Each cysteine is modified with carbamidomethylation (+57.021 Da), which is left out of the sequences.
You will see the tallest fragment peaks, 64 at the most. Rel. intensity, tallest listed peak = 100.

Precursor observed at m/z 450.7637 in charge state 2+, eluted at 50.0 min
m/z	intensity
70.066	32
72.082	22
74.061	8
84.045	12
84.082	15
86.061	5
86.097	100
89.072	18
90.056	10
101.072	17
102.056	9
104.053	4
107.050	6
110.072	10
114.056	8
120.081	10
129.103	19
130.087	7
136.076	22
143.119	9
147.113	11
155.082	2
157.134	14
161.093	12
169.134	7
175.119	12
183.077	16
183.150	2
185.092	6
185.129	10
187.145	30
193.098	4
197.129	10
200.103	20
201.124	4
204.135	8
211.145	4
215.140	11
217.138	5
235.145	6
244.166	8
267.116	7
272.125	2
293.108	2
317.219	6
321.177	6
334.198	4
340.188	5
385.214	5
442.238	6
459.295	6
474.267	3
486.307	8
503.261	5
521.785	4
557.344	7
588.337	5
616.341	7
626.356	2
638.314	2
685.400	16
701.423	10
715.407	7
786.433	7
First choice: AQLEAALGK
Estimated probability: 99%
Mods: none | Calculated monoisotopic mass: 899.5076 Da | Mass error: +5.8 ppm | Cleavages seen: 6 of 8 | Precursor neutral mass: 899.513 Da
Identified fragments:
imm. E-H2O: 84.05
imm. K-NH3: 84.08
imm. L/I: 86.10
imm. Q: 101.07
imm. E: 102.06
y1-H2O: 129.10
y1-NH3: 130.09
y1: 147.11
b2-NH3: 183.08
b2: 200.10
y2: 204.14
EAA internal: 272.13
y3: 317.22
y5: 459.30
y6: 588.34
y7: 701.42

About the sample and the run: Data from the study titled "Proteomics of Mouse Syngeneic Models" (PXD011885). Material from Mus musculus was analysed. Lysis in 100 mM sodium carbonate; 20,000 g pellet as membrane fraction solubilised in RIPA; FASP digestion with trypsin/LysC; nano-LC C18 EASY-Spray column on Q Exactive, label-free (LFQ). Experimental condition: strain: EL4; tumor type: T cell lymphoma; extract: membrane-enriched fraction. The protease here was trypsin. These are HCD spectra acquired on Q Exactive.